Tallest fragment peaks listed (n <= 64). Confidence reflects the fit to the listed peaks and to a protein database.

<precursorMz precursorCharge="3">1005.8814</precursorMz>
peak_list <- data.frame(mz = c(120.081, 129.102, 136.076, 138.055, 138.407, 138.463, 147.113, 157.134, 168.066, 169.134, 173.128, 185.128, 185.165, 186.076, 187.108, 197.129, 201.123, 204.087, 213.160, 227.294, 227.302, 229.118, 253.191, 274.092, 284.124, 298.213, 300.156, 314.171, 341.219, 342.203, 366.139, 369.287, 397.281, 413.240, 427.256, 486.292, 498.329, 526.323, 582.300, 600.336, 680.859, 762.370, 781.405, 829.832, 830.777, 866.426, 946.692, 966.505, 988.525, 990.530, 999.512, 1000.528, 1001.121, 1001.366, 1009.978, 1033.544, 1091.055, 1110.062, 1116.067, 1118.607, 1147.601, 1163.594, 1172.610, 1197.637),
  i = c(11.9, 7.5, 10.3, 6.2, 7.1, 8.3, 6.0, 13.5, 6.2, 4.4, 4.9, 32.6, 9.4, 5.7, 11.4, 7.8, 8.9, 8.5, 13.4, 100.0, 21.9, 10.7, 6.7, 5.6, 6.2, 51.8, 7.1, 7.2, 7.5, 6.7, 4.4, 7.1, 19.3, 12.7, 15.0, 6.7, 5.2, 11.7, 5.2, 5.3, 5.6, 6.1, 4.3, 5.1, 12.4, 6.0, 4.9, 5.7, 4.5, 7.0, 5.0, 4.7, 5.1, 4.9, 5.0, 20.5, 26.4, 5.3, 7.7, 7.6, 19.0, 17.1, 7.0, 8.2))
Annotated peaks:
ion	m/z
y1 +K	147.113
y4 +PEI	486.292
y5 +N	600.336
y9	1118.607
y17 2+	1033.544
y18 2+ +N[Deamidated]	1091.055
y19 2+ +I	1147.601
b2 +AL	185.128
b3 +L	298.213
b4 +V	397.281
b5 +E	526.323
y1-H2O	129.102
a2	157.134
a4	369.287
a5	498.329
internal LAE	314.171
internal LVE	342.203
internal LLAE	427.256
imm(Y)	136.076
Sequence: ALLVEPVIN[Deamidated]SYLLAERDLYLENPEIK (40%); none of these (60%)

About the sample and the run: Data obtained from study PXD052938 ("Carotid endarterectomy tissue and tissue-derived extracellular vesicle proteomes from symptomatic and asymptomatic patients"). Sample organism: Homo sapiens. Digested with trypsin. MS2 spectra: HCD, acquired on Orbitrap Exploris 480.